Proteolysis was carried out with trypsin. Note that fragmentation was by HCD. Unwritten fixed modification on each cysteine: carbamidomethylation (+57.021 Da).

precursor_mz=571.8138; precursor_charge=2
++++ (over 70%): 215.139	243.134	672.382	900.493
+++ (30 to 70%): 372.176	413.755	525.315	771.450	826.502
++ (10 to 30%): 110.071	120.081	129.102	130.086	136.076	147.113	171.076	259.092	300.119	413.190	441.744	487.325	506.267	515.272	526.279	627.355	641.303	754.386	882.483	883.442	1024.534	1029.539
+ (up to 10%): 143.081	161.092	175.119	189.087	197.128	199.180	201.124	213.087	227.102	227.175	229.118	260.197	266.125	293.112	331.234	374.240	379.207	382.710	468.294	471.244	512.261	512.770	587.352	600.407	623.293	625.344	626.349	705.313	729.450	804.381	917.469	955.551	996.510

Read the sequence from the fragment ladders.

Precursor m/z 571.8138, charge 2+, neutral mass 1141.613 Da.

y ladder (C-terminus first), start = water + proton (19.018):
y1 147.113: +128.095 = K
y2 260.197: +113.084 = L/I
y3 331.234: +71.037 = A
y4 468.294: +137.060 = H
y5 525.315: +57.021 = G
y6 672.382: +147.067 = F
y7 771.450: +99.068 = V
y8 900.493: +129.043 = E
y9 1029.539: +129.046 = a gap consistent with E
From the end of the y ladder to the whole peptide (MH+): 113.08 = L/I

b-ion series, N-terminus onward, starting at 1.007 (a proton):
b2 243.134: +242.127 = a gap (could be E + L/I, or K + N, in either order)
b3 372.176: +129.042 = E
b4 471.244: +99.068 = V
b? 996.510: +525.266 = an unresolved gap
Remainder from the last b ion to MH+ minus water: 128.10 = K

Together the steps give L{129.046}EVFGHALK, with each open stretch written as its mass. Each L may be isoleucine.

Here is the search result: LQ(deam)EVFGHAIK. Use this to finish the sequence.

129.046: Q(deam), 129.043 by calculation
Whole peptide: calculated 1141.613 Da, measured 1141.613.

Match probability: 99%
Peak annotations:
110.071	immonium H
120.081	immonium F
129.102	y1-18
130.086	y1-17
147.113	y1
201.124	int. EV-28
215.139	a2
229.118	int. EV
243.134	b2
259.092	int. Q(deam)E
260.197	y2
266.125	int. GHA
331.234	y3
372.176	b3
379.207	int. GHAI
413.190	int. FGHA
441.744	y8-18^2+
468.294	y4
471.244	b4
506.267	y9-18^2+
515.272	y9^2+
525.315	y5
672.382	y6
771.450	y7
882.483	y8-18
900.493	y8
996.510	b9
1029.539	y9